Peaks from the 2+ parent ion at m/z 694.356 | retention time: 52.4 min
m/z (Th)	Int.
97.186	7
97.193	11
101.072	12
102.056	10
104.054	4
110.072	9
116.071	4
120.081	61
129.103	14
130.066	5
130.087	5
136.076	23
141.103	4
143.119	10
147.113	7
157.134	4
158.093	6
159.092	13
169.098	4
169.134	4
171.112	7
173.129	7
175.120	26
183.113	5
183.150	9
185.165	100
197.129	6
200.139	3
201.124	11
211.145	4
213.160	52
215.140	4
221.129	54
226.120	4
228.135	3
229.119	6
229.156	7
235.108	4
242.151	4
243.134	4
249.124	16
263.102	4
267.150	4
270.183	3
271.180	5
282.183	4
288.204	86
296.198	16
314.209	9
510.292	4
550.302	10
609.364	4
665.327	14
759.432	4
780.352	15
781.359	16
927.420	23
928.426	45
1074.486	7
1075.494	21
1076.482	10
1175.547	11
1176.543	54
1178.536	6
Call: LVTFFDDFDIR
Estimated probability: 0.99
Other candidates: -
Modifications: none
Formula: C66H94N14O19
Share of listed intensity explained: 59%
Backbone bonds with an ion: 8 of 10
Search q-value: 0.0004
Source protein: Juvenile hormone binding protein (Q94607)
Order not shown by the fragments: L1-V2, F8-D9
Interpreted peaks:
| m/z | ion |
|---|---|
| 185.165 | a2 |
| 288.204 | y2 |
| 120.081 | immonium F |
| 221.129 | int TF-CO |
| 213.160 | b2 |
| 175.120 | y1 |
| 927.420 | y7 |
| 296.198 | b3-H2O |
| 249.124 | int TF |
| 780.352 | y6 |
| 665.327 | y5 |
| 1175.547 | y9 |
| 201.124 | int VT |
| 550.302 | y4 |
| 314.209 | b3 |
| 173.129 | int VT-CO |
| 1074.486 | y8 |
| 158.093 | y1-NH3 |
| 229.119 | int DI |
| 271.180 | y2-NH3 |
| 183.113 | int VT-H2O |
| 235.108 | int FD-CO |
| 263.102 | int FD |

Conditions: Proteins were proteolysed with trypsin. Data were collected on Q Exactive HF.